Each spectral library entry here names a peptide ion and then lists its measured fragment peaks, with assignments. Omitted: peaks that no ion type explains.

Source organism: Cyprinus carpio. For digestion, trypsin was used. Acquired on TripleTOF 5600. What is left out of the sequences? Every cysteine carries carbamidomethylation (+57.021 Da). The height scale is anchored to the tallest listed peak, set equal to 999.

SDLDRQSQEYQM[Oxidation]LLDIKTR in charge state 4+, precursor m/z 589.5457
[
{101.0709, 97} = immonium Q
{136.0753, 202} = immonium Y
{175.0729, 149} = a2
{203.0694, 157} = b2
{276.1702, 142} = y2
{292.1293, 157} = int YQ
{373.2383, 62} = y6^2
{385.2225, 75} = int LDR
{404.2628, 290} = y3
{503.2953, 127} = y8^2
{517.3465, 601} = y4
{567.3240, 67} = y9^2
{587.2800, 119} = b5
{632.3724, 999} = y5
{680.6690, 67} = y16^3
{704.3654, 67} = y11-18^2
{715.3376, 226} = b6
{718.3809, 180} = y17^3
{745.4527, 759} = y6
{774.3788, 67} = a7
{784.3563, 97} = b7-18
{802.3734, 184} = b7
{858.5386, 626} = y7
{902.4327, 74} = a8
{930.4305, 125} = b8
{1005.5708, 336} = y8
{1059.4852, 241} = b9
{1115.6218, 146} = y9-18
{1133.6398, 134} = y9
{1296.6960, 164} = y10
{1425.7405, 74} = y11
{2089.1040, 74} = y17-64
]
Confidence in the match: 0.99

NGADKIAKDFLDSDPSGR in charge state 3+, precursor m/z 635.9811
[
{120.0811, 50} = immonium F
{226.0820, 38} = b3-17
{235.1057, 73} = b5-17^2
{358.1382, 76} = b4
{399.2044, 64} = y4-17
{416.2249, 999} = y4
{610.2827, 50} = y11-17^2
{618.2888, 233} = y6
{733.3112, 521} = y7
{846.3930, 237} = y8
{896.4456, 38} = y17^2
{993.4555, 129} = y9
{1043.5326, 50} = b10-17
{1236.5922, 38} = y11
{1307.6019, 39} = y12
]
Confidence in the match: 0.99